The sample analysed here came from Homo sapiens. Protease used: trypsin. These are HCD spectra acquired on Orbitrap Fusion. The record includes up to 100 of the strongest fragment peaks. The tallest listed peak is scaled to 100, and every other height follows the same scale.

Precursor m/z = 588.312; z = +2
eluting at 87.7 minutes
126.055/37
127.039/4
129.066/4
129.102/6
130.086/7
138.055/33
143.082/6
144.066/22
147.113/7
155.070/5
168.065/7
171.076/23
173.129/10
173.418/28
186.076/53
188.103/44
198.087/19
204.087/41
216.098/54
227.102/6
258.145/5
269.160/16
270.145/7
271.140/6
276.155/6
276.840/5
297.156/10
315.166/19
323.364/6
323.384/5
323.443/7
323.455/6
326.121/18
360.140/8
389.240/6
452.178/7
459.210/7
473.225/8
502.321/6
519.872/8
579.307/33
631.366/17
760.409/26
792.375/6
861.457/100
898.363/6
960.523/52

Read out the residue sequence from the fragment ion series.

Neutral precursor mass: 1174.609 Da, from m/z 588.312 at charge 2+.

y-ion series, C-terminus onward, starting at 19.018 (water plus a proton):
y1 147.113: +128.095 = K
y2 276.155: +129.042 = E
y3 389.240: +113.085 = L/I
y4 502.321: +113.081 = L/I
y5 631.366: +129.045 = E
y6 760.409: +129.043 = E
y7 861.457: +101.048 = T
y8 960.523: +99.066 = V
From the last y ion up to MH+: 215.09 = a gap that could be N + T, or Q + S

Reading the b ions from the N-terminus, with a proton (1.007) as the start:
b2 216.098: +215.091 = a gap that could be N + T, or Q + S
b3 315.166: +99.068 = V

What the steps support is <215.091>VTEELLEK; they leave the rest open. Leu and Ile weigh the same, so both are written L.

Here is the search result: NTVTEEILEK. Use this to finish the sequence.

215.091 Da is NT, whose residues add up to 215.091.
The peptide's calculated mass is 1174.608 Da.

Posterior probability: 99%
What each peak is: y7 861.457; b2 216.098; y8 960.523; a2 188.103; prec-H2O++ 579.307; y6 760.409; b2-H2O 198.087; b3 315.166; y5 631.366; b3-H2O 297.156; int(TEEI) 473.225; int(TEE) 360.140; int(VTEE) 459.210; y1 147.113; y1-NH3 130.086; y2 276.155; y1-H2O 129.102; y4 502.321; y3 389.240; y2-H2O 258.145